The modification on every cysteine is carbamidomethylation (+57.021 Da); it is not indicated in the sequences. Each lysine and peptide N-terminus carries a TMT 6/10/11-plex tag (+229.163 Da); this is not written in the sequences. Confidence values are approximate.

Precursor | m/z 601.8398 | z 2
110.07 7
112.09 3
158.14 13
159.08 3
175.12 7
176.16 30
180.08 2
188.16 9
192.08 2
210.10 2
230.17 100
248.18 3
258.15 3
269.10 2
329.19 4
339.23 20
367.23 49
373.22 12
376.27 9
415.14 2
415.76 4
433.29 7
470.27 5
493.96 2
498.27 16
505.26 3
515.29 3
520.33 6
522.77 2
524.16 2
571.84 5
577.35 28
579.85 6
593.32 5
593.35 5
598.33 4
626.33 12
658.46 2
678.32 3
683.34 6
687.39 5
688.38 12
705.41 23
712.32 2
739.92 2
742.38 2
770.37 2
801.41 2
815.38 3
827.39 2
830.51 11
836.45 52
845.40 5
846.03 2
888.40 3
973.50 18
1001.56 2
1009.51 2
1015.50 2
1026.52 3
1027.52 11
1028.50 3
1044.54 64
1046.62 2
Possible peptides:
  HMQGSGK (very high)
PTMs: only the fixed ones
Elemental formula: C45[13C]8H89N13[15N]2O14S
Calculated monoisotopic mass: 1201.6643 Da
Explained intensity: 58%
Bonds covered: 6 of 6
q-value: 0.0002
Source protein: Lipoxygenase domain-containing protein (NEMVEDRAFT_v1g145353, A7T4A3)
Protein's organism: Nematostella vectensis
Stretches of unproven order: none
Explained peaks:
- 376.27: y1 +K
- 433.29: y2 +G
- 520.33: y3 +S
- 577.35: y4 +G
- 705.41: y5 +Q
- 836.45: y6 +M
- 367.23: b1 +H
- 498.27: b2 +M
- 626.33: b3 +Q
- 683.34: b4 +G
- 770.37: b5 +S
- 827.39: b6 +G
- 687.39: y5-H2O
- 688.38: y5-NH3
- 339.23: a1
- 470.27: a2
- 598.33: a3
- 593.32: parent-NH3(2+)
- 110.07: immonium H
- 230.17: cleaved tag

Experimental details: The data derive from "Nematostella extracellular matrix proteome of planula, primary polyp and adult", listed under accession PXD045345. The sample was sourced from Nematostella vectensis. Sample details: material: decellularized mesoglea (extracellular matrix). For digestion, trypsin was used. Spectra from Q Exactive.